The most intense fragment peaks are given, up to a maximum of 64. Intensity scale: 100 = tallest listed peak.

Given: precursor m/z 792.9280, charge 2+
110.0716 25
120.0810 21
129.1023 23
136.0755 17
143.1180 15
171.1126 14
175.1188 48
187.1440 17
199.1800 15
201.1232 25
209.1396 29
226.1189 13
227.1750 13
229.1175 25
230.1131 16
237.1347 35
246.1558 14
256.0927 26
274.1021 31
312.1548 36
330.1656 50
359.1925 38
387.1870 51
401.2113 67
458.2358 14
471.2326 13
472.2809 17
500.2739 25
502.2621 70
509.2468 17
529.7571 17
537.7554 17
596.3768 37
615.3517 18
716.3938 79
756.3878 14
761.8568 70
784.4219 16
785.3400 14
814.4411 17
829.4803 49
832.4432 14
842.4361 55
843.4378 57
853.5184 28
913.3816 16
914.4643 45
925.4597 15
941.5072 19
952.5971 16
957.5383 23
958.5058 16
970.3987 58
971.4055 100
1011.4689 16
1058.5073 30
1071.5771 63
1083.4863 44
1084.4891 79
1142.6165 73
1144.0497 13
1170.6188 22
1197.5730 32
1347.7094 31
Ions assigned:
ion	m/z
y1	175.1188
y3	401.2113
y4	502.2621
y5	615.3517
y6	716.3938
y7	829.4803
y8	957.5383
y9	1071.5771
y10	1142.6165
b2	229.1175
b3	330.1656
b7	756.3878
b3-H2O	312.1548
a2	201.1232
p-NH3^2+	784.4219
Sequence: IDTIANQITITPER
Chance of being right: 0.90
Elemental formula: C68H117N19O24
Theoretical neutral mass: 1583.8519 Da
Precursor error: -6.6 ppm
Matched intensity: 32%
Neutral mass: 1583.841 Da
Stretches of unproven order: I1-D2, P12-E13

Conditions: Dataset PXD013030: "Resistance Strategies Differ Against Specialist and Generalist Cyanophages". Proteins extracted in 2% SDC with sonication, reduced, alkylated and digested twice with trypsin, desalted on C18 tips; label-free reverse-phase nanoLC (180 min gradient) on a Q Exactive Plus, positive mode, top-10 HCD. Conditions of this sample: organism: Synechococcus; treatment: cyanophage infection. Proteins were subjected to digestion with trypsin. Acquired with HCD fragmentation.